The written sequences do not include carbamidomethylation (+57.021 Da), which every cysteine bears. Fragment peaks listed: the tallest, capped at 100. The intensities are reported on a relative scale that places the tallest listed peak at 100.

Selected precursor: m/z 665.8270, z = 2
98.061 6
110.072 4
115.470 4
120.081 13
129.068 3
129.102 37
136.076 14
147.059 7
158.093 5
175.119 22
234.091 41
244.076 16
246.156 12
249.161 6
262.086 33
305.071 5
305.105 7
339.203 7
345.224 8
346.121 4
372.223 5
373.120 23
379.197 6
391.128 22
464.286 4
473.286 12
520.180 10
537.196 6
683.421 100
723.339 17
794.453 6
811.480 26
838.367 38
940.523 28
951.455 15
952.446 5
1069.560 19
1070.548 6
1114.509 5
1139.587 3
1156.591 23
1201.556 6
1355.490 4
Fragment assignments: 683.421 is y6, 234.091 is a2, 262.086 is b2, 940.523 is y8, 811.480 is y7, 373.120 is b3-H2O, 1156.591 is y10, 391.128 is b3, 175.119 is y1, 1069.560 is y9, 244.076 is b2-H2O, 473.286 is y4, 246.156 is y2, 345.224 is y3, 147.059 is a1, 339.203 is int(QPL), 794.453 is y7-NH3, 158.093 is y1-NH3
Ranked matches:
  [Carbamyl]-MSEEQPLQVAR	0.85
Mods: carbamylation on the N-terminus | Calculated mass: 1329.6347 Da | Precursor error: +3.6 ppm | Bonds covered: 9 of 10 | From protein: 26S proteasome regulatory subunit 7 homolog (SMACR_00604, A0A8S8ZNW1) | Location: 91-101 | Species: Sordaria macrospora | Observed mass: 1329.639 Da

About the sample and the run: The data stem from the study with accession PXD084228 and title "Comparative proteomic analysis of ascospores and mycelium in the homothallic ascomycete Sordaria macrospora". The sample is from Sordaria macrospora. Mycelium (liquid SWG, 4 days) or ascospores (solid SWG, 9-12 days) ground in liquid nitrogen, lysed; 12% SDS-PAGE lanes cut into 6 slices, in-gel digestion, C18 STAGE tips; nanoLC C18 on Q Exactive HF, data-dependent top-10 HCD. The sample: genotype: wild type; medium: SWG medium. Cleavage enzyme: trypsin. Instrument: Q Exactive HF, HCD.